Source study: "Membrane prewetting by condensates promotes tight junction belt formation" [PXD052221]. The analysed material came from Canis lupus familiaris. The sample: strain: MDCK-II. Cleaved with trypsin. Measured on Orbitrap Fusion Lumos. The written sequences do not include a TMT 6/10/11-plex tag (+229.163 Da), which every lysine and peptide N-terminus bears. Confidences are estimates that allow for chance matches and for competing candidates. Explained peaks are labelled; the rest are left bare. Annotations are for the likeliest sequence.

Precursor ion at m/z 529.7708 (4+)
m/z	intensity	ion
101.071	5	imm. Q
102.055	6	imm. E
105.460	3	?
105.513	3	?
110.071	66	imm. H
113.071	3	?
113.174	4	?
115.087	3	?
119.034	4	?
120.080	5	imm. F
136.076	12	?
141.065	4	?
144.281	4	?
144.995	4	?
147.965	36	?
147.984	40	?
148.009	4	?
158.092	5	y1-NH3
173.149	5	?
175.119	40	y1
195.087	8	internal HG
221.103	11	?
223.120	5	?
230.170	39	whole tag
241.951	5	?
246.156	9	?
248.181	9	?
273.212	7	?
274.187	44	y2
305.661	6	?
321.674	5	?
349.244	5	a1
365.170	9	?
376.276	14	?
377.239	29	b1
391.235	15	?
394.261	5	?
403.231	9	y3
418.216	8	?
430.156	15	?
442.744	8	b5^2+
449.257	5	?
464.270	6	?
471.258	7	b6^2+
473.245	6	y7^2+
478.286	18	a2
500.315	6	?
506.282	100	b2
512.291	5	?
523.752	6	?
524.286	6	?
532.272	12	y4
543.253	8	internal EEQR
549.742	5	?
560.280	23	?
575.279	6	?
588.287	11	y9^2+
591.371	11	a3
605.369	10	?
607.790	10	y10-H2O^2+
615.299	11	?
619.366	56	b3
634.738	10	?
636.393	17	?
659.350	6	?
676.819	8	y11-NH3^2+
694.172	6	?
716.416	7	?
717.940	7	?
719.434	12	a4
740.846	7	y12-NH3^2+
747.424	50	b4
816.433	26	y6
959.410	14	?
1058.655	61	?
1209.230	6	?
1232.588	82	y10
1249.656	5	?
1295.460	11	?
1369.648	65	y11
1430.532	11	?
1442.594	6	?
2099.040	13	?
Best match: FELQHGTEEQREEVR
P(correct): 99%
PTMs: only the fixed ones; Molecular formula: C87[13C]4H143N26[15N]O31; Calculated mass: 2115.0548 Da; Error: -0.3 ppm; Share of listed intensity explained: 59%; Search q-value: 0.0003; Protein: Pre-mRNA-processing factor 6 (PRPF6, A0A8C0Q5Y3); Measured neutral mass: 2115.054 Da